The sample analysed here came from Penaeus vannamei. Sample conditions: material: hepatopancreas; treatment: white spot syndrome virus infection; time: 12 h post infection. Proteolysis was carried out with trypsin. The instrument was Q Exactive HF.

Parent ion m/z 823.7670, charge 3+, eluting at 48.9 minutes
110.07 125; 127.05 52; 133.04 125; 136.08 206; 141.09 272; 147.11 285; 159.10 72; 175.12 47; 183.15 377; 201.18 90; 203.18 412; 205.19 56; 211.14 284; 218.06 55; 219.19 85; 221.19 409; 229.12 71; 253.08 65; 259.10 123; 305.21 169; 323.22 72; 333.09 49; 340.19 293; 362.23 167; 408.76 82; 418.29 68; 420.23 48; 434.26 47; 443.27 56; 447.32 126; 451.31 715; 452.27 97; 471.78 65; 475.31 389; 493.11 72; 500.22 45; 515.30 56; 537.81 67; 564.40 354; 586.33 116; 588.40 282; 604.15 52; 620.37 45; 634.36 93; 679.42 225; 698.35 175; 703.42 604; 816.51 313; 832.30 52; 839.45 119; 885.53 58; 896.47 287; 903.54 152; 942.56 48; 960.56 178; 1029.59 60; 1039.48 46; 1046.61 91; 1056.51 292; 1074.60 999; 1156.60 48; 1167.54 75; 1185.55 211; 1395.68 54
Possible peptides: {"(+304.21)-GIIDLSGNPLEC(+57.02)GC(+57.02)DLK(+304.21)": "99%"}
Modified residues: an iTRAQ 8-plex tag on the N-terminus, carbamidomethylation on C12, carbamidomethylation on C14 and an iTRAQ 8-plex tag on K17; Cleavages seen: 15 of 16; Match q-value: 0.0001; Species: Penaeus vannamei; Stretches of unproven order: P9-L10
Ion assignments:
y1: 451.31
y2: 564.40
y3: 679.42
y4: 839.45
y4 2+: 420.23
y5: 896.47
y6: 1056.51
y7: 1185.55
y9: 1395.68
y9 2+: 698.35
b1: 362.23
b2: 475.31
b3: 588.40
b4: 703.42
b5: 816.51
b6: 903.54
b7: 960.56
b8: 1074.60
y6-NH3: 1039.48
y7-H2O: 1167.54
b6-H2O: 885.53
b7-H2O: 942.56
a2: 447.32
a8: 1046.61
internal PL-CO: 183.15
internal PL: 211.14
internal C(+57.02)G: 218.06
internal ID: 229.12
internal SGN: 259.10
internal GC(+57.02)D: 333.09
internal PLE: 340.19
internal C(+57.02)GC(+57.02)D: 493.11
C(cam) immonium: 133.04